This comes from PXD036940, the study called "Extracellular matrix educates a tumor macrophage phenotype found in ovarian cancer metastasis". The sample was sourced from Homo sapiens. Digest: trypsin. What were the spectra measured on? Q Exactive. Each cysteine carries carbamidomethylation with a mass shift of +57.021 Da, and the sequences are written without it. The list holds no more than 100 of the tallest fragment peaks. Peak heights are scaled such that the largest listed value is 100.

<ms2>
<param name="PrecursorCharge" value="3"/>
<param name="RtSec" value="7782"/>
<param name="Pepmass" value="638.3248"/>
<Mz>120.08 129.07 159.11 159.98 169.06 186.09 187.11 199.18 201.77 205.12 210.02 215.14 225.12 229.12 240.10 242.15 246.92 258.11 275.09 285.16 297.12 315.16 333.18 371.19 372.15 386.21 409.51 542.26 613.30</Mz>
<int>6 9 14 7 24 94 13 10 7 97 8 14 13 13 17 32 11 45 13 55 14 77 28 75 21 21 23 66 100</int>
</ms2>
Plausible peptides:
1. GQVEQANQELQELIQSV 90%
Precursor error: -0.6 ppm; Intensity explained: 82%; Backbone bonds with an ion: 6 of 16; Protein match: Laminin subunit beta-2 (LAMB2, P55268); Location: 1503-1519; Neutral mass: 1911.953 Da; Order not fixed by the main ion series: G1-Q2, E4-Q5, N7-I14, S16-V17
Interpreted peaks: 205.12: y2, 333.18: y3, 186.09: b2, 285.16: b3, 542.26: b5, 613.30: b6, 187.11: y2-18, 315.16: y3-18, 169.06: b2-17, 229.12: int. VE, 240.10: int. EQ-18, 242.15: int. LQ, 258.11: int. EQ, 371.19: int. QEL, 372.15: int. NQE